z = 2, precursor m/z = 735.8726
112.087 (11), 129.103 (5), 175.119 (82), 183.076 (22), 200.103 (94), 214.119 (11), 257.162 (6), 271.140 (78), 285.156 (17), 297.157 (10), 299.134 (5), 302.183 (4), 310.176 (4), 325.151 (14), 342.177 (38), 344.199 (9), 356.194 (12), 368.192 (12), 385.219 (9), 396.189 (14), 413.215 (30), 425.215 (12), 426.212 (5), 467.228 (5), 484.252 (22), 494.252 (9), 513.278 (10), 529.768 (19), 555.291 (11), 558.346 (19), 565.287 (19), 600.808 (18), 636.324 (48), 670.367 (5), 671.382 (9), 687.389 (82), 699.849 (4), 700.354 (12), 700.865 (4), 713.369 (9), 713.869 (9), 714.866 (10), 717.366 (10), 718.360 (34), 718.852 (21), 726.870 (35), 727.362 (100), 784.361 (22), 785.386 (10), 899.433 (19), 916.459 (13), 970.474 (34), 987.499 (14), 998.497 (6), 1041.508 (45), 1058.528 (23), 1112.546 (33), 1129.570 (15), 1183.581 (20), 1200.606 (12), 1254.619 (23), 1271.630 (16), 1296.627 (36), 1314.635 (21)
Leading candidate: AQAAAAANDENLRR - confident
Modified residues: none; Monoisotopic mass: 1469.7335 Da; Intensity explained: 83%; Source protein: ATP synthase subunit b (atpF, A0ABX6EFS8); Order not fixed by the main ion series: N8-D9, N11-R13
Annotation:
  727.362 prec-NH3²⁺
  200.103 b2
  175.119 y1
  687.389 y5
  271.140 b3
  636.324 y12²⁺
  1041.508 y9-NH3
  342.177 b4
  1296.627 b13
  726.870 prec-H2O²⁺
  970.474 y8-NH3
  1112.546 y10-NH3
  413.215 b5
  1254.619 y12-NH3
  1058.528 y9
  484.252 b6
  183.076 b2-NH3
  784.361 b9
  1183.581 y11-NH3
  558.346 y4
  899.433 y7-NH3
  565.287 y10²⁺
  529.768 y9²⁺
  600.808 y11²⁺
  285.156 internal-AAAA
  1129.570 y10
  325.151 b4-NH3
  396.189 b5-NH3
  987.499 y8
  916.459 y7
  700.354 y13²⁺
  1200.606 y11
  112.087 Imm-R-NH3
  214.119 internal-AAA
  555.291 b7
  785.386 y6-NH3
  513.278 internal-ENLR
  385.219 a5
  494.252 y8²⁺
  467.228 b6-NH3
  670.367 y5-NH3

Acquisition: The sample was sourced from Methylocystis hydrogenophila. Sample conditions: strain: SC2; material: cells. Proteolysis: trypsin. Mass spectrometer used: Q Exactive.